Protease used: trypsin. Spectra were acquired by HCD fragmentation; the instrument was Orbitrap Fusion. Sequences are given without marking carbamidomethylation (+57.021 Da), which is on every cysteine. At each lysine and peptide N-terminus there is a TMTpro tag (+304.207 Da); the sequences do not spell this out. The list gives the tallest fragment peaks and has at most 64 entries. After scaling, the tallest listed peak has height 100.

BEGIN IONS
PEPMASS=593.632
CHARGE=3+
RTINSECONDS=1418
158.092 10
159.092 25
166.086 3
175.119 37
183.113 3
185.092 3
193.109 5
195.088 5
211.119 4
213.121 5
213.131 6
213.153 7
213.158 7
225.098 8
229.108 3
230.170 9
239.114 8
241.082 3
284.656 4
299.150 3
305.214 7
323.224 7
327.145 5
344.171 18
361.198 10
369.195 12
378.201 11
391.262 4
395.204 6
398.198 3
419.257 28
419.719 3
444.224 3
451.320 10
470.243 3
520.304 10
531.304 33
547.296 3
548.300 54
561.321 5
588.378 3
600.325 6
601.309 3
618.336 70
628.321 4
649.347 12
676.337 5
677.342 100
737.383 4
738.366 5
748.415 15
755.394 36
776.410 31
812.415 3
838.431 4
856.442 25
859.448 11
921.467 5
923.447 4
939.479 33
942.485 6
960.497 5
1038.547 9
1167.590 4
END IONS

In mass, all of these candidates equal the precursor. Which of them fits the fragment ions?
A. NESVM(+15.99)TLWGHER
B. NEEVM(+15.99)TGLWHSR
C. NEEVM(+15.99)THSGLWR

Candidate C, NEEVM(+15.99)THSGLWR. Ion matches (b and y): 4 for A, 9 for B and 12 for C.

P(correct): 99%
Peaks accounted for: y1-NH3 (158.092), imm W (159.092), y1 (175.119), int. TH-CO (211.119), int. HS (225.098), int. TH (239.114), whole tag (305.214), y2-NH3 (344.171), y2 (361.198), y6-H2O(2+) (369.195), y6(2+) (378.201), a1 (391.262), int. HSGL (395.204), b1 (419.257), y7-H2O(2+) (419.719), int. SGLW (444.224), a2 (520.304), y4 (531.304), b2 (548.300), y5-H2O (600.325), y5-NH3 (601.309), y5 (618.336), a3 (649.347), b3 (677.342), y6-H2O (737.383), y6-NH3 (738.366), a4 (748.415), y6 (755.394), b4 (776.410), y7-H2O (838.431), y7 (856.442), b5-CH4SO (859.448), b5 (923.447), y8-CH4SO (939.479), b6-CH4SO (960.497), y9-CH4SO (1038.547), y10-CH4SO (1167.590)